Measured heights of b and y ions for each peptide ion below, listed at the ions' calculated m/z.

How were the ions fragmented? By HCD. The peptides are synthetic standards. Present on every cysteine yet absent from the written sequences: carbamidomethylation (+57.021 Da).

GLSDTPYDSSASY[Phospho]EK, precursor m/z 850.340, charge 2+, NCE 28
171.113 9 b2
258.145 6 b3
276.155 2 y2
373.172 3 b4
474.219 21 b5
519.185 4 y3
606.217 9 y4
613.734 26 y10++
664.258 11 y11++
677.254 5 y5
764.286 7 y6
851.318 15 y7
966.345 13 y8
1129.409 9 y9
1226.461 100 y10
1327.509 8 y11
1442.536 3 y12
1529.568 5 y13

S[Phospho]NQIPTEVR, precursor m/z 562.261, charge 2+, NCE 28
175.119 2 y1
274.187 5 y2
282.049 2 b2
301.169 3 y5++
410.107 14 b3
504.278 3 y4
523.191 3 b4
601.330 100 y5
714.414 27 y6
842.473 3 y7

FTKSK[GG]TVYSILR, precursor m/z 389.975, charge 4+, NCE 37
175.119 61 y1
249.123 9 b2
288.203 100 y2
377.218 2 b3
401.287 38 y3
404.222 1 b6++
464.250 4 b4
488.319 67 y4
651.382 11 y5
706.388 2 b5
807.436 2 b6